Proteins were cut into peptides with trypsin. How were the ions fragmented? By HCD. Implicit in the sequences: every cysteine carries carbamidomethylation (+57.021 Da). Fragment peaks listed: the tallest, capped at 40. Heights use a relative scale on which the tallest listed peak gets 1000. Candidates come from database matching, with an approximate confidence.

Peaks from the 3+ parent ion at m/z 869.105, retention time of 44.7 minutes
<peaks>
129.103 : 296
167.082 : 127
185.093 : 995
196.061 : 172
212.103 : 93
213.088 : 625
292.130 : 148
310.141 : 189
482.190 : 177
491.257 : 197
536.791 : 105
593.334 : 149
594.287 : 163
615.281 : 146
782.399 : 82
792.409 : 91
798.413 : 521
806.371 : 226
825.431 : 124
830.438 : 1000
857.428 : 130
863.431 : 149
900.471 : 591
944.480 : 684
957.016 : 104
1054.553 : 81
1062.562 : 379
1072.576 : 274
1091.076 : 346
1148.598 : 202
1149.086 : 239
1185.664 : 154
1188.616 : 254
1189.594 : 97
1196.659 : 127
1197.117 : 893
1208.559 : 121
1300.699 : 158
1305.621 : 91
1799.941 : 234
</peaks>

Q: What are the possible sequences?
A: DPPN(deam)GPNLPMATVDIKNPEITTNR (99%)

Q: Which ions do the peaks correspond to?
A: a2 (185.09), internal PN (212.10), b2 (213.09), b3-H2O (292.13), b3 (310.14), b5 (482.19), y4 (491.26), y9^2 (536.79), y10^2 (593.33), internal PN(deam)GPNL (594.29), internal PMATVD (615.28), y22^3 (798.41), b8 (806.37), y7 (830.44), prec-NH3^3 (863.43), y16^2 (900.47), y8 (944.48), y17^2 (957.02), y19^2 (1062.56), y9 (1072.58), y20^2 (1091.08), y21^2 (1148.60), y10 (1185.66), y22^2 (1197.12), y11 (1300.70), b13 (1305.62), y16 (1799.94)